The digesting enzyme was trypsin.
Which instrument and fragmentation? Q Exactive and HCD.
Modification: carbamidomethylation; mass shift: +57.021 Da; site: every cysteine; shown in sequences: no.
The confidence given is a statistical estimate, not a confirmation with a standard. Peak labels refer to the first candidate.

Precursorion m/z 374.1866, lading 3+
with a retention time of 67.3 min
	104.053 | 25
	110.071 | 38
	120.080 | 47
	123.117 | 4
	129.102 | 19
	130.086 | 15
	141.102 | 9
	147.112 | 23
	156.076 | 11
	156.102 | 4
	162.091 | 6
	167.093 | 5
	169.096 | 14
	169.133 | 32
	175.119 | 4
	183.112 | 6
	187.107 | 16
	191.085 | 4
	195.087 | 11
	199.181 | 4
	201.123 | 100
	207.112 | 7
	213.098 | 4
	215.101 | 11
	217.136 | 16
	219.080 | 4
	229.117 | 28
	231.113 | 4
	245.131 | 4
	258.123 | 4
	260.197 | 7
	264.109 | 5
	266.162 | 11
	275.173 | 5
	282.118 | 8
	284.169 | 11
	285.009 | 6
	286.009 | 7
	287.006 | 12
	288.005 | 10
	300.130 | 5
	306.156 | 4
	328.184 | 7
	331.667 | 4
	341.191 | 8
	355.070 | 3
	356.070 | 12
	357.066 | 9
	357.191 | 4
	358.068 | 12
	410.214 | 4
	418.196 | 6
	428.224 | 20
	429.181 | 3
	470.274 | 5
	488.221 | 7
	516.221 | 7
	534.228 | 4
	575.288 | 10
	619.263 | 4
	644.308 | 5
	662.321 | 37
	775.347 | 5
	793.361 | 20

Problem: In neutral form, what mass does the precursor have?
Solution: By the relation M = (m/z − 1.00728) × 3, M is 1119.538 Da.

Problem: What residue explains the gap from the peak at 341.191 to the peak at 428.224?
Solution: Gap: 87.033 | Match: serine (S) | Residue mass: 87.032

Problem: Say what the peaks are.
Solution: 147.11 [y1] | 284.17 [y2] | 341.19 [y3] | 428.22 [y4] | 575.29 [y5] | 662.32 [y6] | 331.67 [y6++] | 793.36 [y7] | 215.10 [b2] | 328.18 [b3] | 129.10 [y1-H2O] | 130.09 [y1-NH3] | 266.16 [y2-H2O] | 410.21 [y4-H2O] | 644.31 [y6-H2O] | 775.35 [y7-H2O] | 187.11 [a2] | 264.11 [int. SGH-H2O] | 282.12 [int. SGH] | 104.05 [Imm-M] | 110.07 [Imm-H] | 120.08 [Imm-F]

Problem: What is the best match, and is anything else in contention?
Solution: VDLMSFSGHK, 99%

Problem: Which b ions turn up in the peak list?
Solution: b2 and b3.

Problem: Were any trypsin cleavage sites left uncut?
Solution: It has none.